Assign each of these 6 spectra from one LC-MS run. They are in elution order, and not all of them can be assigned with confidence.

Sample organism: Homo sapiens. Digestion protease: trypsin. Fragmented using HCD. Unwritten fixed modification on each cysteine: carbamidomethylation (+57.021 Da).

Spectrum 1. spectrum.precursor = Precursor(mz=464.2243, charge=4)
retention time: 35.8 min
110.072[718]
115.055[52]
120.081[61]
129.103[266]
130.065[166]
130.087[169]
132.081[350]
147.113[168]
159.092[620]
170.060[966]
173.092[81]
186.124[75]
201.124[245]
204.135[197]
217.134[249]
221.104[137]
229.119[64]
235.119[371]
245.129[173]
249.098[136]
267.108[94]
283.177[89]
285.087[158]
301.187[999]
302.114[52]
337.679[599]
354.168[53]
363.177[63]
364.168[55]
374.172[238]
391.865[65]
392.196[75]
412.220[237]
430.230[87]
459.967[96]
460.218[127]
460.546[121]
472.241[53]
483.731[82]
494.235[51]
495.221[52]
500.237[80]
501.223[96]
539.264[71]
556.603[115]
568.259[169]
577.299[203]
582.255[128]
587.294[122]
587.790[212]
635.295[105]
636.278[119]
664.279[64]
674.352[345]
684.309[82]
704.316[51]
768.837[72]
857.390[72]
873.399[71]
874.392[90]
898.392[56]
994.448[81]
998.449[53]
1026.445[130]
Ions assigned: 110.07 = imm. H; 120.08 = imm. F; 129.10 = y1-18; 130.09 = y1-17; 147.11 = y1; 159.09 = imm. W; 186.12 = y2-18; 201.12 = int. DL-28; 204.14 = y2; 217.13 = int. PF-28; 229.12 = int. DL; 235.12 = int. HP; 245.13 = int. PF; 267.11 = int. HQ(+0.98); 283.18 = y3-18; 301.19 = y3; 302.11 = b2; 337.68 = y6(2+); 363.18 = int. QHP; 374.17 = int. PFE; 392.20 = y10(3+); 412.22 = y4-18; 430.23 = y4; 459.97 = p-17(4+); 460.22 = p-17(4+) isotope; 494.24 = int. DLQH; 500.24 = int. QHPH; 501.22 = int. HPHQ(+0.98); 539.26 = y9(2+); 556.60 = y14(3+); 577.30 = y5; 582.26 = b9-17(2+); 587.79 = y10(2+); 674.35 = y6; 704.32 = b11-17(2+); 768.84 = b12-17(2+); 1026.45 = b8-17
Top candidate: WDLQHPHQ(+0.98)HPFEPGK
Estimated confidence: 50%
Alternative assignments: WDLQ(+0.98)HPHQHPFEPGK [45%]
Observed mass: 1852.868 Da

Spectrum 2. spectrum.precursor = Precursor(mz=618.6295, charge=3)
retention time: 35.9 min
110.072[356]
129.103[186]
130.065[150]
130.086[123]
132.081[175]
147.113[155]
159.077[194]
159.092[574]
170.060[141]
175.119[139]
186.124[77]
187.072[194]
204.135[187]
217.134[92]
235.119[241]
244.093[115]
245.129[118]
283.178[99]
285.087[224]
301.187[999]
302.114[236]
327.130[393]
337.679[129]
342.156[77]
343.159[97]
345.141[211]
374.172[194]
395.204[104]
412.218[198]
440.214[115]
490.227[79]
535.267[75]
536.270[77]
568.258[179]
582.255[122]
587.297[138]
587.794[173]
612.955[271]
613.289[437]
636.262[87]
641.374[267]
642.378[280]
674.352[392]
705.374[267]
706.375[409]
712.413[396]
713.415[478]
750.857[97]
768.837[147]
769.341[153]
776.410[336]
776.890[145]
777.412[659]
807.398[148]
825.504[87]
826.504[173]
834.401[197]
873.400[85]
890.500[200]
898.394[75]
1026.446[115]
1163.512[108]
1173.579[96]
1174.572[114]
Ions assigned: 110.07 = imm. H; 129.10 = y1-18; 130.09 = y1-17; 147.11 = y1; 159.09 = imm. W; 186.12 = y2-18; 204.14 = y2; 283.18 = y3-18; 301.19 = y3; 302.11 = b2; 337.68 = y6(2+); 374.17 = int. PFE; 412.22 = y4-18; 582.26 = b9-17(2+); 587.30 = y10(2+); 587.79 = y10(2+) isotope; 612.96 = p-17(3+); 613.29 = p-17(3+) isotope; 674.35 = y6; 768.84 = b12-17(2+); 769.34 = b12-17(2+) isotope; 776.89 = y13(2+); 834.40 = y14(2+); 898.39 = b7-17; 1026.45 = b8-17; 1163.51 = b9-17; 1173.58 = y10; 1174.57 = y10 isotope
Top candidate: WDLQ(+0.98)HPHQHPFEPGK
Estimated confidence: 85%
Alternative assignments: WDLQHPHQ(+0.98)HPFEPGK [15%]
Calculated monoisotopic mass: 1852.8645 Da
Bonds covered: 7 of 14
Observed mass: 1852.867 Da
Order not shown by the fragments: L3-H5, P6-H9, P10-E12

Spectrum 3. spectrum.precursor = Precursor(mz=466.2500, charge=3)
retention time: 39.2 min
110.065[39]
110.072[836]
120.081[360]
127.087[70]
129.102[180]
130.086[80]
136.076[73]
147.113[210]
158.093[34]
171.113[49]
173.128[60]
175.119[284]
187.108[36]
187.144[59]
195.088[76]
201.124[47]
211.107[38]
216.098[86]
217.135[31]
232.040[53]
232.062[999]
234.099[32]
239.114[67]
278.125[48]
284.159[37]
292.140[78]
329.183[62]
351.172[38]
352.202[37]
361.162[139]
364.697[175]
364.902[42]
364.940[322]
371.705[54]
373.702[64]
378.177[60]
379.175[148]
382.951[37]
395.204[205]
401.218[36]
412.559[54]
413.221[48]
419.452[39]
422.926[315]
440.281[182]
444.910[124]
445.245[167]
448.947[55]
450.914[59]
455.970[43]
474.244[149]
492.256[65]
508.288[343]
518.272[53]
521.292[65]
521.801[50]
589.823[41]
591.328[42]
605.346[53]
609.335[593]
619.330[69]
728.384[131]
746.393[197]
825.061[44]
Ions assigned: 110.07 = imm. H; 136.08 = imm. Y; 158.09 = y1-17; 175.12 = y1; 364.70 = y6-18(2+); 373.70 = y6(2+); 378.18 = y3-17; 395.20 = y3; 508.29 = y4; 521.29 = y9-18(2+); 589.82 = y10-18(2+); 591.33 = y5-18; 609.34 = y5; 728.38 = y6-18; 746.39 = y6
Top candidate: (+42.01)-TGHSLLHTLYGR
Estimated confidence: 90%
Alternative assignments: -
Calculated monoisotopic mass: 1395.7259 Da
Bonds covered: 5 of 11
Observed mass: 1395.728 Da
Order not shown by the fragments: T1-L6, Y10-G11

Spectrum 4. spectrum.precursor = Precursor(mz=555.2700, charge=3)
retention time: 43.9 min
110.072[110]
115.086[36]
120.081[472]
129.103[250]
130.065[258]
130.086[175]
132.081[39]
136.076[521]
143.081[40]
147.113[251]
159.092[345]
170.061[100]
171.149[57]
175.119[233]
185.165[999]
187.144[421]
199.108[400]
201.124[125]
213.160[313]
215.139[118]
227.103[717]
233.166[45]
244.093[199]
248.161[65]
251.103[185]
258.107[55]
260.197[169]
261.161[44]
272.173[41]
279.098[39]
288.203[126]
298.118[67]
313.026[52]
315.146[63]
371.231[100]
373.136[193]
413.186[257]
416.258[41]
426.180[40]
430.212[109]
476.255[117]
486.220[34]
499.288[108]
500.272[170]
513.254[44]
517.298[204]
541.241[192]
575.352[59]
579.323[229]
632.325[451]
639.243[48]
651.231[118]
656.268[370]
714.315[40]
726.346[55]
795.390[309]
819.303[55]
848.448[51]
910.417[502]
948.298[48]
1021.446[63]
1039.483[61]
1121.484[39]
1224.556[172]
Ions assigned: 129.10 = y1-18; 130.09 = y1-17; 136.08 = imm. Y; 147.11 = y1; 159.09 = imm. W; 185.17 = a2; 199.11 = int. PE-28; 213.16 = b2; 227.10 = int. PE; 244.09 = int. QD; 251.10 = int. DY-28; 258.11 = int. QE; 260.20 = y2; 279.10 = int. DY; 315.15 = int. WQ; 371.23 = y3-18; 373.14 = int. DQE; 486.22 = int. DQEI; 499.29 = y4-18; 500.27 = y4-17; 517.30 = y4; 541.24 = int. PEWQ; 632.33 = y5; 656.27 = int. PEWQD; 795.39 = y6; 910.42 = y7; 1021.45 = y8-17; 1224.56 = y9
Top candidate: IVPEWQDYDQEIK at M+1
Estimated confidence: 85%
Alternative assignments: IVPEWQ(+0.98)DYDQEIK [5%]
Calculated monoisotopic mass: 1661.7937 Da
Bonds covered: 8 of 12
Observed mass: 1662.788 Da (M+1 peak)
Order not shown by the fragments: I1-V2, P3-E4, W5-Q6, Q10-E11

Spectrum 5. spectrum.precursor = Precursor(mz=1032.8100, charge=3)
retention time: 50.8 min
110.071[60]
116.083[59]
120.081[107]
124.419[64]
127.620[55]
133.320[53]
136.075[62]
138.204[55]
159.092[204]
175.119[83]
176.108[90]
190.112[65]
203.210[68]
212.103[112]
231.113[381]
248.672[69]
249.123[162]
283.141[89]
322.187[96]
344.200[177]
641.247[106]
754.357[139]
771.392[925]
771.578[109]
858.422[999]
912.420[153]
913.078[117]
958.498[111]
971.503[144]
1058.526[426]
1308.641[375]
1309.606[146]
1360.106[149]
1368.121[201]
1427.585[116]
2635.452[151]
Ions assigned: 110.07 = imm. H; 120.08 = imm. F; 136.08 = imm. Y; 175.12 = y1; 212.10 = int. PN; 231.11 = b2-18; 249.12 = b2; 283.14 = int. PNA; 322.19 = y2; 344.20 = b3-18; 754.36 = y6-17; 771.39 = y6; 858.42 = y7; 971.50 = y8; 1058.53 = y9; 1308.64 = y11; 1368.12 = y25(2+)
Top candidate: FTLPNAQDDDEGSN(+0.98)GILSYSLSPSQHFR
Estimated confidence: 65%
Alternative assignments: FTLPN(+0.98)AQDDDEGSNGILSYSLSPSQHFR [15%]; FTLPNAQ(+0.98)DDDEGSNGILSYSLSPSQHFR [5%]
Observed mass: 3095.408 Da

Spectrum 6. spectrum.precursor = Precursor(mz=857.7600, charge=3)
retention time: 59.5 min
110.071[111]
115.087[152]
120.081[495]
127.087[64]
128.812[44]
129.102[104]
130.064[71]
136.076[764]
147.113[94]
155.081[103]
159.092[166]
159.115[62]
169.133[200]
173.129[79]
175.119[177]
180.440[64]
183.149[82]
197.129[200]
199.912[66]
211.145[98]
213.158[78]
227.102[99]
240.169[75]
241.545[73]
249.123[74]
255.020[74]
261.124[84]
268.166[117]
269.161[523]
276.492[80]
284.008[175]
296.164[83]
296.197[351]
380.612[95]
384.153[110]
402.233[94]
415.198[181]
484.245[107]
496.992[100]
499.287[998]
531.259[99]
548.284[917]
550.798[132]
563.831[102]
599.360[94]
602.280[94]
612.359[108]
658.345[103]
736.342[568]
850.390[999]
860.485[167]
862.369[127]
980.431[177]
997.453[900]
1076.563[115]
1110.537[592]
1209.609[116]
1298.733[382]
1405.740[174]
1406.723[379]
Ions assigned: 120.08 = imm. F; 127.09 = int. GP-28; 136.08 = imm. Y; 155.08 = int. GP; 169.13 = int. PV-28; 175.12 = y1; 183.15 = int. PL-28; 197.13 = int. PV; 211.15 = int. PL; 268.17 = int. GPL; 296.20 = int. PVV; 384.15 = b3; 531.26 = y4-17; 548.28 = y4; 736.34 = y6; 850.39 = y7; 980.43 = y8-17; 997.45 = y8; 1110.54 = y9; 1209.61 = y10; 1405.74 = y12
Top candidate: GYYEQ(+0.98)TGVGPLPVVLFNGMPFER
Estimated confidence: 75%
Alternative assignments: GYYEQTGVGPLPVVLFNGMPFER at M+1 [15%]
Observed mass: 2570.258 Da